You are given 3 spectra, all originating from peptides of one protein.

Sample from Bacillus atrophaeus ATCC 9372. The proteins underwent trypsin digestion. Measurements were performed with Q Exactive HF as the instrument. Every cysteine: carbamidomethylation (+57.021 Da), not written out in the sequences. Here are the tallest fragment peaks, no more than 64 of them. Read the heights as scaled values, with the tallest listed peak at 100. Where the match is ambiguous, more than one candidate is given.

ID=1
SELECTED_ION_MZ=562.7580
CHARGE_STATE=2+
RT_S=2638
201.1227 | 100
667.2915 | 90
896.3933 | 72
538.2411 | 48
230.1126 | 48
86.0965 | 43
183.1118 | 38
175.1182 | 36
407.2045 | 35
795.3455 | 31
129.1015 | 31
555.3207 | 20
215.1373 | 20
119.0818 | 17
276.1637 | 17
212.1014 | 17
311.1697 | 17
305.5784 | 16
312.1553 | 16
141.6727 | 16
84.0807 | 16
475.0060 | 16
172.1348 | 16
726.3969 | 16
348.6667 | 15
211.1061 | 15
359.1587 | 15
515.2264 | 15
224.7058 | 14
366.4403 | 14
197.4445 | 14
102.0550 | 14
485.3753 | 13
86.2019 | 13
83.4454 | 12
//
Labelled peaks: y1 +R = 175.1182; y2 +T = 276.1637; y3 +M = 407.2045; y4 +M = 538.2411; y5 +E = 667.2915; y6 +Q = 795.3455; y7 +T = 896.3933; b2-H2O = 211.1061; b3-H2O = 312.1553; a1 = 102.0550; a2 = 201.1227; TQ-H2O internal = 212.1014; TQ internal = 230.1126
Peptide: EVTQEMMTR 0.99

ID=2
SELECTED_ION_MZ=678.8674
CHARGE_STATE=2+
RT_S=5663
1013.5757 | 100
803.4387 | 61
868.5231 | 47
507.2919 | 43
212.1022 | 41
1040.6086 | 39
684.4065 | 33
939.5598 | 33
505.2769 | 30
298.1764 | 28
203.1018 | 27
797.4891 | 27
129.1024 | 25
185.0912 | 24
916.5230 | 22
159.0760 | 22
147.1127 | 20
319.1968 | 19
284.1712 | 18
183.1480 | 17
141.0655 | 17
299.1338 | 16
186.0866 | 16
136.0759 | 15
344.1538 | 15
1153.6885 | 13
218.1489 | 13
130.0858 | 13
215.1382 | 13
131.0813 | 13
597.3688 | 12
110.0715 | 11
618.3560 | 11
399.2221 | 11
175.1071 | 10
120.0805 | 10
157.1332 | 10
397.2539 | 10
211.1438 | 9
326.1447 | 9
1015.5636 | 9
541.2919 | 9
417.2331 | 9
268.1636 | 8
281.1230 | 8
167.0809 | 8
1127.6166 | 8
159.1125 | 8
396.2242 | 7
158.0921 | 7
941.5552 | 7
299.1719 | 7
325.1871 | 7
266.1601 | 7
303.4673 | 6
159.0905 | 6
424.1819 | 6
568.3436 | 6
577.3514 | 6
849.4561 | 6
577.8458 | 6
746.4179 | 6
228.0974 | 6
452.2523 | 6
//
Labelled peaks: y1 +K = 147.1127; y2 +A = 218.1489; y3 +T = 319.1968; y4 +W = 505.2769; y5 +I = 618.3560; y6 +Q = 746.4179; y7 +G = 803.4387; y8 +L = 916.5230; y9 +P = 1013.5757; y9++ = 507.2919; y10 +N = 1127.6166; b2 +GT = 159.0760; b4 +AN = 344.1538; y1-H2O = 129.1024; y1-NH3 = 130.0858; b2-H2O = 141.0655; b3-H2O = 212.1022; b4-H2O = 326.1447; b5-NH3 = 424.1819; a2 = 131.0813; AN-CO internal = 158.0921; PL-CO internal = 183.1480; AN internal = 186.0866; PL internal = 211.1438; PLG internal = 268.1636; LGQ internal = 299.1719; NPL internal = 325.1871; ANPL internal = 396.2242; immonium W = 159.0905
Peptide: GTANPLGQIWTAK 0.99
Likely co-fragmented peptide: TTLTAAISTVLHK (2+), giving b2 = 203.1018; y2 = 284.1712; y3 = 397.2539; b4 = 417.2331; y5 = 597.3688; y6 = 684.4065; y7 = 797.4891; y8 = 868.5231; y9 = 939.5598; y10 = 1040.6086; y11 = 1153.6885

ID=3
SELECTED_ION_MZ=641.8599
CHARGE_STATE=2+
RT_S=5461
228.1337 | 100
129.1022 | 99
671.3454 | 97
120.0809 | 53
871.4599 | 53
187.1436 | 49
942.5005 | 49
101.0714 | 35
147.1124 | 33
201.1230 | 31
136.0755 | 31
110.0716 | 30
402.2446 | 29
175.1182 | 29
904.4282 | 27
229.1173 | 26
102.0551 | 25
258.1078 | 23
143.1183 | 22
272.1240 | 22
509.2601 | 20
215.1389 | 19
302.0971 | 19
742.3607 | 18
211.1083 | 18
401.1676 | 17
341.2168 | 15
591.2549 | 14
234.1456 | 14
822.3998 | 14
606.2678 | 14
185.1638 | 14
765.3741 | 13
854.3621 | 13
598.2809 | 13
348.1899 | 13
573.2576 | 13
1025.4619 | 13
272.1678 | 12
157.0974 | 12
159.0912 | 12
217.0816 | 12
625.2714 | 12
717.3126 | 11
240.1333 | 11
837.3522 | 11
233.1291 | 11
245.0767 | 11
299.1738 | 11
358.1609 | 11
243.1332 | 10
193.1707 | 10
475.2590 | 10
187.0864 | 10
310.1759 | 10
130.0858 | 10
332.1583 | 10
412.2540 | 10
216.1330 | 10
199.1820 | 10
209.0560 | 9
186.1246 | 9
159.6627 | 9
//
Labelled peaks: y1 +R = 175.1182; y4 +GIG = 402.2446; y7 +PGD = 671.3454; y9 +SL = 871.4599; y10 +A = 942.5005; b2 +LN = 228.1337; b3 +I = 341.2168; b4 +A = 412.2540; b2-NH3 = 211.1083
Peptide: LNIASLPGDGIGR 0.99

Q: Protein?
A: D-malate dehydrogenase (decarboxylating) (BATR1942_18405, A0ABN3ZI31).

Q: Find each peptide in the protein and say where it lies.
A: LNIASLPGDGIGR (3-15), GTANPLGQIWTAK (287-299), EVTQEMMTR (339-347).

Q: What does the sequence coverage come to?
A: Sequence coverage is 10% (35 of 351 residues).